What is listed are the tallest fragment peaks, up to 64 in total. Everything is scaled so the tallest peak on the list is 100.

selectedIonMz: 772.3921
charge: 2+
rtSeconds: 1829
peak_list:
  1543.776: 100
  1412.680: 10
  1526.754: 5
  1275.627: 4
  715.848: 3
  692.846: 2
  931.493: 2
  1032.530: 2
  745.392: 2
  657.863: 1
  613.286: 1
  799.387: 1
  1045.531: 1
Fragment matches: parent at 1543.78 | b12 at 1412.68 | b11 at 1275.63 | b8 at 931.49 | b9 at 1032.53 | b6 at 745.39 | y11²⁺ at 657.86 | y5 at 613.29 | y7 at 799.39 | y9 at 1045.53
Suggested sequence: NDRIFVSVTNEHL
Certainty: 99%
PTMs: none
Formula: C67H106N20O22
Calculated monoisotopic mass: 1542.7791 Da
Precursor mass error: -6.1 ppm
Intensity explained: 92%
Bonds covered: 7 of 12
From protein: Tumor necrosis factor ligand superfamily member 10 (TNFSF10, P50591)
Location: 253-265
Protein's organism: Homo sapiens
Order not fixed by the main ion series: N1-D2, R3-I4, F5-V6, S7-V8, N10-E11

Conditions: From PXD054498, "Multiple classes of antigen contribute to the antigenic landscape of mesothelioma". Taxon: Homo sapiens. Digestion protocol: none (no protease). The mass spectrometer used for acquisition was Bruker Daltonics timsTOF series.